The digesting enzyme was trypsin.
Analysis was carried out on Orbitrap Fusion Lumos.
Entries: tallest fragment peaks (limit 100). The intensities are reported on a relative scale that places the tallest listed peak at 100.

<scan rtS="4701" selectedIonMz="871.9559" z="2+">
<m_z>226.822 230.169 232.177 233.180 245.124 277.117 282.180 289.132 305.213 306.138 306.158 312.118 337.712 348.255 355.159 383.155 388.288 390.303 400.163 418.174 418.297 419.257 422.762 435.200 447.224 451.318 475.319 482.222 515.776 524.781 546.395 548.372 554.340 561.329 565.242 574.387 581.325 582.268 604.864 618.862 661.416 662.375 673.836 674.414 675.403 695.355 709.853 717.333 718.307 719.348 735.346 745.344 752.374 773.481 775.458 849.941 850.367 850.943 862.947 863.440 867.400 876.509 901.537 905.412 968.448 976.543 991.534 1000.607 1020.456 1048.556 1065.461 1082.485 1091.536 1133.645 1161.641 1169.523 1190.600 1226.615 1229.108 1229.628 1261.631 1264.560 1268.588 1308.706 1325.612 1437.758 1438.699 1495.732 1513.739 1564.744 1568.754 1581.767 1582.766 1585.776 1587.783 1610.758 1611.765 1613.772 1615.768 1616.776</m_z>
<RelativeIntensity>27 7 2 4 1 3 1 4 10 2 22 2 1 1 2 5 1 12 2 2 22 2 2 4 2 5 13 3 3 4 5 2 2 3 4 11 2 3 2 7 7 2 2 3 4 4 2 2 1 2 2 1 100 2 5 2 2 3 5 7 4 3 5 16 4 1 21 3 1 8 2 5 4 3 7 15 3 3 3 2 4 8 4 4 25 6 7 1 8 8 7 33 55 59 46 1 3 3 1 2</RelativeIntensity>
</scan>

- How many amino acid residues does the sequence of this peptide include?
  Residues: 13.

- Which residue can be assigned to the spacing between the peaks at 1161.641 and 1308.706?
  The spacing comes out at 147.065. That corresponds to phenylalanine (F), residue mass 147.068.

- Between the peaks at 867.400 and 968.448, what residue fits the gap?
  A gap of 101.048 fits threonine (T), residue mass 101.048.

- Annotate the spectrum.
  int. FE (277.12), y(2)-17 (289.13), whole tag (305.21), y(2) (306.16), a(1) (390.30), y(3)-17 (418.17), b(1) (418.30), y(3) (435.20), int. GLFE (447.22), b(2) (475.32), a(3) (546.40), y(4)-17 (565.24), b(3) (574.39), y(4) (582.27), b(4) (661.42), y(5) (695.36), y(6)-17 (735.35), y(6) (752.37), b(5) (775.46), y(7)-17 (850.37), p-18(2+) (862.95), p-17(2+) (863.44), y(7) (867.40), b(6) (876.51), y(8) (968.45), b(7) (991.53), b(8) (1048.56), y(9)-17 (1065.46), y(9) (1082.49), a(9) (1133.65), b(9) (1161.64), y(10) (1169.52), y(11) (1268.59), b(10) (1308.71), y(12) (1325.61), b(11) (1437.76)

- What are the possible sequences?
  [+304.2071]-LGVSNTDGLFEMR
Match confidence: almost certain